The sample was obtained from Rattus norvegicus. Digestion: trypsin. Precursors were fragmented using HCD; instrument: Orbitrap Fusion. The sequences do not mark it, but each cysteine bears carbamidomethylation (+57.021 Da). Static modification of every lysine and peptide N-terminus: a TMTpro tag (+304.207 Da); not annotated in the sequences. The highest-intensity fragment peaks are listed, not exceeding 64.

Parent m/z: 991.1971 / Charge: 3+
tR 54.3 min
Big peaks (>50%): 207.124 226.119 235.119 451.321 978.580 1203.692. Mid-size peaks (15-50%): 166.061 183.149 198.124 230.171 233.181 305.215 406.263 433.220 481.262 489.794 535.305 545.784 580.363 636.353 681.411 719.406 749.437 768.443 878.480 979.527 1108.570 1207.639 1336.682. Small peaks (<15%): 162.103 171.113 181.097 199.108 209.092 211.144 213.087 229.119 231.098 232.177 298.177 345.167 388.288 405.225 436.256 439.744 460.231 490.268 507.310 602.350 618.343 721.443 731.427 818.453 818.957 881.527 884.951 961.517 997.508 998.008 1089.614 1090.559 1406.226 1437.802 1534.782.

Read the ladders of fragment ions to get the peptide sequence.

Precursor neutral mass is 2970.569 Da (m/z 991.1971, charge state 3+).

y ions in order from the C-terminus, measured from water plus a proton (19.018):
y1 451.321: +432.303 = K(+304.21)
y2 580.363: +129.042 = E
y3 681.411: +101.048 = T
y4 768.443: +87.032 = S
y5 881.527: +113.084 = L/I
y6 978.580: +97.053 = P
y8 1203.692: +225.112 = a gap that fits P + Q (order open)
y10 1437.802: +234.110 = a gap that fits A + Y, or F + S, or H + P (order open)
How far from the last y ion to MH+? 1533.77 = a stretch of undetermined residues

b series, read from the N-terminus, beginning at a proton (1.007):
b1 406.263: +405.256 = T with the terminal +304.21
b2 535.305: +129.042 = E
b3 636.353: +101.048 = T
b4 749.437: +113.084 = L/I
b5 878.480: +129.043 = E
b6 979.527: +101.047 = T
b7 1108.570: +129.043 = E
b8 1207.639: +99.069 = V
b9 1336.682: +129.043 = E
b11 1534.782: +198.100 = a gap that fits P + T (order open)

Combined: TETLETEVE<198.100><234.110><225.112>PLSTEK. These steps give only the mass of each gap. L stands for leucine or isoleucine, which have the same mass.

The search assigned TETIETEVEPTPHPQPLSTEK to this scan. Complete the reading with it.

The gap of 198.100 is PT, calculated 198.100.
The gap of 234.110 is PH, calculated 234.112.
The gap of 225.112 is PQ, calculated 225.111.
The peptide's calculated mass is 2970.568 Da.

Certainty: almost certain
Labelled peaks: 171.113 int PT-CO; 181.097 int PT-H2O; 183.149 int PL-CO; 198.124 int PQ-CO; 199.108 int PT; 207.124 int PH-CO; 211.144 int PL; 213.087 int ET-H2O; 226.119 int PQ; 229.119 int EV; 231.098 int ET; 235.119 int PH; 298.177 int PLS; 305.215 whole tag; 406.263 b1; 433.220 int PTPH; 436.256 int PQPL; 451.321 y1; 460.231 int PHPQ; 489.794 y6^2+; 507.310 a2; 535.305 b2; 580.363 y2; 602.350 y8^2+; 618.343 b3-H2O; 636.353 b3; 681.411 y3; 719.406 y10^2+; 721.443 a4; 731.427 b4-H2O; 749.437 b4; 768.443 y4; 818.453 y12^2+; 818.957 y12^2+ iso1; 878.480 b5; 881.527 y5; 884.951 b13^2+; 961.517 b6-H2O; 978.580 y6; 979.527 b6; 997.508 b15^2+; 998.008 b15^2+ iso1; 1089.614 y7-NH3; 1090.559 b7-H2O; 1108.570 b7; 1203.692 y8; 1207.639 b8; 1336.682 b9; 1437.802 y10; 1534.782 b11